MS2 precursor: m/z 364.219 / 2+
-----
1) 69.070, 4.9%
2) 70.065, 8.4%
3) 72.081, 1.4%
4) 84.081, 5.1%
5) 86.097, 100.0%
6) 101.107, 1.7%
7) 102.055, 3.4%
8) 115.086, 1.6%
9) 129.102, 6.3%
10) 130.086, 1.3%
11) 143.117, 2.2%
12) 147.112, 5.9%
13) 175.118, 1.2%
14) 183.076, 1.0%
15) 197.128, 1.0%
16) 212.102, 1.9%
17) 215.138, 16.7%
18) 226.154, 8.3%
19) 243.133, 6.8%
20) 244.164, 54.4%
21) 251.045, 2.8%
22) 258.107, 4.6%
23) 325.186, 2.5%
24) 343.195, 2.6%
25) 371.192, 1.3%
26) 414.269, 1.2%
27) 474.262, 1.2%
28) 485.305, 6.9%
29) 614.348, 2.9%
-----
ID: IEAGIPK
P(correct): 0.99
Mods: none
Backbone bonds with an ion: 6 of 6
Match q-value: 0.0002
Precursor neutral mass: 726.423 Da
Fragment ions: imm P (70.065), imm K-NH3 (84.081), imm L/I (86.097), imm K (101.107), imm E (102.055), y1-H2O (129.102), y1-NH3 (130.086), y1 (147.112), a2 (215.138), y2-H2O (226.154), b2 (243.133), y2 (244.164), internal EAG (258.107), a4 (343.195), b4 (371.192), y4 (414.269), y5 (485.305), y6 (614.348)

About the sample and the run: The biological source of the sample is Nitrospira moscoviensis. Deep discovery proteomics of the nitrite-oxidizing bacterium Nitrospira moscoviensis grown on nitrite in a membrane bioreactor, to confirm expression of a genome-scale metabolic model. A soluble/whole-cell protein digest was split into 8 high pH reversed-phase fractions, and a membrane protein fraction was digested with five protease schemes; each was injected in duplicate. Conditions of this sample: run type: fraction series; strain: M-1; genome: NZ_CP011801.1; material: cells; medium: NOB mineral salts medium with nitrite; setting: membrane bioreactor, steady state; extract: soluble protein fraction, high pH reversed-phase fractionated; fraction: high pH fraction 2. Protein digestion was performed with trypsin. MS instrument: Q Exactive.